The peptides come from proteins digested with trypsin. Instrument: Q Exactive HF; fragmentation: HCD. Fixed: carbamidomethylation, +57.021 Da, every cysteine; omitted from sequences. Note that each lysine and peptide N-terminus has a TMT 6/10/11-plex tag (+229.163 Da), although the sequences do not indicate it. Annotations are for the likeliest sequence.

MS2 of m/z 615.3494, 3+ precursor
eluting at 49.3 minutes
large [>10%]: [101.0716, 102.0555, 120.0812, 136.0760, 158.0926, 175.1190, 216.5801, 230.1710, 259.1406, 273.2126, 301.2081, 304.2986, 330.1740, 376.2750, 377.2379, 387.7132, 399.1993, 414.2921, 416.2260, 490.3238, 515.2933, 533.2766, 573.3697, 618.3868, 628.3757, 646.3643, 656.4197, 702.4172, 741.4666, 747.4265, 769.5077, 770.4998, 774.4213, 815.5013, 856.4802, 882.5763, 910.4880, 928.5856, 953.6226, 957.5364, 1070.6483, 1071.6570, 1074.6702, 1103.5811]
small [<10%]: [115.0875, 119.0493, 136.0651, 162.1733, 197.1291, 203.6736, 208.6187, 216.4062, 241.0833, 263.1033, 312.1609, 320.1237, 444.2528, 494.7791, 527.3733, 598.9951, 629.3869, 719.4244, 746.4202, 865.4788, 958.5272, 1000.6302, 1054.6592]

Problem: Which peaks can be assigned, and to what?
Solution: Imm-Q 101.0716 | y1-NH3+ 158.0926 | y1+ 175.1190 | y4++ 208.6187 | tag ion 230.1710 | y4-NH3+ 399.1993 | y4+ 416.2260 | y5+ 515.2933 | b3+ 533.2766 | y6+ 628.3757 | b4+ 646.3643 | y7+ 741.4666 | a5+ 746.4202 | b5+ 774.4213 | y8+ 856.4802 | y9+ 957.5364 | b8+ 1103.5811

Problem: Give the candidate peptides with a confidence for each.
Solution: SDTLQITDLLVPGSR
Assignment confidence: firm
Probable second peptide in the scan: ALIEILATR/2 at m/z 614.90, with b2+ 414.2921 | b3+ 527.3733 | y5+ 573.3697 | b4+ 656.4197 | y6+ 702.4172 | b5+ 769.5077 | y7+ 815.5013 | y8+ 928.5856 | b7+ 953.6226